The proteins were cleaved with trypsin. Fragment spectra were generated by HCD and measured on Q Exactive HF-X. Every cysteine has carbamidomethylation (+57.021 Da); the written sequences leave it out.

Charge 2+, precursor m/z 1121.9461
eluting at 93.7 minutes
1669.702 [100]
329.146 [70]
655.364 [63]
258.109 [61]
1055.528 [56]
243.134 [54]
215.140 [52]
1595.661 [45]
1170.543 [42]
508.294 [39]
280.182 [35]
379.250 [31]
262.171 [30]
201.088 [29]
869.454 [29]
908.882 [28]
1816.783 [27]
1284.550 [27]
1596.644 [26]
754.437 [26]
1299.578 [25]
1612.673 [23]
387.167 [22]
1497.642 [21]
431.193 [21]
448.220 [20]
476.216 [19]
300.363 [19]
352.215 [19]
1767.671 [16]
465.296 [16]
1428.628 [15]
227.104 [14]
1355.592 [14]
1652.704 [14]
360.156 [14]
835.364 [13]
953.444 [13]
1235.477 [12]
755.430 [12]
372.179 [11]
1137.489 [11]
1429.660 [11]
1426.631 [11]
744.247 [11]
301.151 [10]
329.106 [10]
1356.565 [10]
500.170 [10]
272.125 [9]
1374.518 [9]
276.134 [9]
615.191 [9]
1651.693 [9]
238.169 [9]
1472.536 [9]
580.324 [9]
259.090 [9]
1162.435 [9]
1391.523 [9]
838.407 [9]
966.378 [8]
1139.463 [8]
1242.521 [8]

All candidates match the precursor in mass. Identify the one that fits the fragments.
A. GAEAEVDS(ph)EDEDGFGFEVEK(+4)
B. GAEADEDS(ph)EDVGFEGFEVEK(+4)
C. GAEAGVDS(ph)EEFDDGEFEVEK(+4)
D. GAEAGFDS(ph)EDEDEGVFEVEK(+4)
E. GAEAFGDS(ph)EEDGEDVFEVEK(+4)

Result: E, GAEAFGDS(ph)EEDGEDVFEVEK(+4). Counting the matched b and y ions gives 6 for A, 6 for B, 6 for C, 11 for D and 15 for E.

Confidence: secure, 99%
Peak labels: 280.182 (y2) | 379.250 (y3) | 508.294 (y4) | 655.364 (y5) | 754.437 (y6) | 869.454 (y7) | 1055.528 (y9) | 1170.543 (y10) | 1299.578 (y11) | 1428.628 (y12) | 1595.661 (y13) | 1767.671 (y15) | 258.109 (b3) | 329.146 (b4) | 476.216 (b5) | 262.171 (y2-18) | 1497.642 (y13-98) | 1612.673 (y14-98) | 1669.702 (y15-98) | 835.364 (y15-98^2) | 1816.783 (y16-98) | 908.882 (y16-98^2) | 301.151 (a4) | 448.220 (a5) | 201.088 (AE internal) | 272.125 (AEA internal) | 276.134 (AFG internal)